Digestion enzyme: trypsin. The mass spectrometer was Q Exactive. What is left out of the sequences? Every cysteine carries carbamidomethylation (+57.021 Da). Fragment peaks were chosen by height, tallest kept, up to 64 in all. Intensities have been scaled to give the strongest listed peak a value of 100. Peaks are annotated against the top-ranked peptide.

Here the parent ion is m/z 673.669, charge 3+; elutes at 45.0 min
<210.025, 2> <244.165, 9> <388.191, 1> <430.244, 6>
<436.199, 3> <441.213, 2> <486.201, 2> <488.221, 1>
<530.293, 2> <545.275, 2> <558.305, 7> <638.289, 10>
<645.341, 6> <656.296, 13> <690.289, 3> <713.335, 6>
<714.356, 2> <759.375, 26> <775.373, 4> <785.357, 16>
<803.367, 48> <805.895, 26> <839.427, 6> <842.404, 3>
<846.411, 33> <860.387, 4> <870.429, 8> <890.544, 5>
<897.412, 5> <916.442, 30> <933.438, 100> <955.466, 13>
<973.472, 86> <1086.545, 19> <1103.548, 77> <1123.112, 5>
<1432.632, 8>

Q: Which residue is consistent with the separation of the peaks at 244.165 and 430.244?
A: The residue matching the gap of 186.079 is tryptophan (W), residue mass 186.079.

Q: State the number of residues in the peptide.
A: Residue count: 19.

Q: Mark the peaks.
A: {"244.165": "y2 +PK", "430.244": "y3 +W", "558.305": "y5 +GA", "645.341": "y6 +S", "759.375": "y7 +N", "846.411": "y8 +S", "933.438": "y9 +S", "1103.548": "y11 +GL", "441.213": "b4", "656.296": "b6 +SQ", "803.367": "b7 +F", "916.442": "b8 +L", "973.472": "b9 +G", "1086.545": "b10 +L", "638.289": "b6-H2O", "785.357": "b7-H2O", "955.466": "b9-H2O", "775.373": "a7"}

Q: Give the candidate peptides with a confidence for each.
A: TTHTSQFLGLSSNSGAWPK (confidence 0.99)

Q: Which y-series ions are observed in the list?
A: y2, y3, y5, y6, y7, y8, y9 and y11.

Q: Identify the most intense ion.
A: The peak at m/z 933.438 is the ion y9, which here means the last 9 residues (SSNSGAWPK), charge 1+.

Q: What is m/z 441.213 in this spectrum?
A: Ion: b4. m/z: 441.213. Corresponds to the first 4 residues (TTHT), charge 1+.

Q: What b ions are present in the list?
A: b4, b6, b7, b8, b9 and b10.